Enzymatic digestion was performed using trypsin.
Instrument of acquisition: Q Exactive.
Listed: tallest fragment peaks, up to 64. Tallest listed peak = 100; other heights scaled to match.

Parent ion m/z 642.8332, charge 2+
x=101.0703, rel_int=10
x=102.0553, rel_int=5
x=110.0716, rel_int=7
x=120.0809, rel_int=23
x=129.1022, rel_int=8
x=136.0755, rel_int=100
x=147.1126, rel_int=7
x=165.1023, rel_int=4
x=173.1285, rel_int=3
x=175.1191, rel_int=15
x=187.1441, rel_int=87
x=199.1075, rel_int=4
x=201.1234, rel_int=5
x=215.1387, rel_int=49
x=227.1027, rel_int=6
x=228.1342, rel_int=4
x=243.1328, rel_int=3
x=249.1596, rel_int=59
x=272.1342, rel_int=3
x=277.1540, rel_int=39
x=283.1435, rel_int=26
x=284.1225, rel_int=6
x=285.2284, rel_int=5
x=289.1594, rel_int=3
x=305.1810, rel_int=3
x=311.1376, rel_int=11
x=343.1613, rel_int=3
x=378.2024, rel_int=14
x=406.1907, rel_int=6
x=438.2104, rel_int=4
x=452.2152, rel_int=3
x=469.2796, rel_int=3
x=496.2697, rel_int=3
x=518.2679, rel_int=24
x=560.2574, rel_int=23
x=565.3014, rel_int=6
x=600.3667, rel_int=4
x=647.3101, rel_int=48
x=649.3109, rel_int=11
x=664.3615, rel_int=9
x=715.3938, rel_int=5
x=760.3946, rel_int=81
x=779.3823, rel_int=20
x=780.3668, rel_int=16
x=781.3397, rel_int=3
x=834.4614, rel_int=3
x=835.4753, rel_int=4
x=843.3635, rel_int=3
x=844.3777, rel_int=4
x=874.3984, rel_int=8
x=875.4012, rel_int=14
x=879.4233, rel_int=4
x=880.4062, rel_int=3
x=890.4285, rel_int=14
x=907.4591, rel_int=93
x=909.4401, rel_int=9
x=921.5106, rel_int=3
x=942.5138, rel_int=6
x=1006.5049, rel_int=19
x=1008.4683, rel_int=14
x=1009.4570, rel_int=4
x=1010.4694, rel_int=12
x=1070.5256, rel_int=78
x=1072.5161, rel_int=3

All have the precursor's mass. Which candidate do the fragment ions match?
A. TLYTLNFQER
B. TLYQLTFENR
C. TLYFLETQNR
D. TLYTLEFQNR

The answer is TLYFLETQNR, option C.

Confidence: 99%
Annotated peaks:
m/z 101.0703: Q immonium
m/z 102.0553: E immonium
m/z 120.0809: F immonium
m/z 136.0755: Y immonium
m/z 175.1191: y(1)
m/z 187.1441: a(2)
m/z 215.1387: b(2)
m/z 243.1328: internal-LE
m/z 249.1596: internal-LY-CO
m/z 272.1342: y(2)-NH3
m/z 277.1540: internal-LY
m/z 283.1435: internal-YF-CO
m/z 289.1594: y(2)
m/z 311.1376: internal-YF
m/z 378.2024: b(3)
m/z 518.2679: y(4)
m/z 647.3101: y(5)
m/z 760.3946: y(6)
m/z 890.4285: y(7)-NH3
m/z 907.4591: y(7)
m/z 1070.5256: y(8)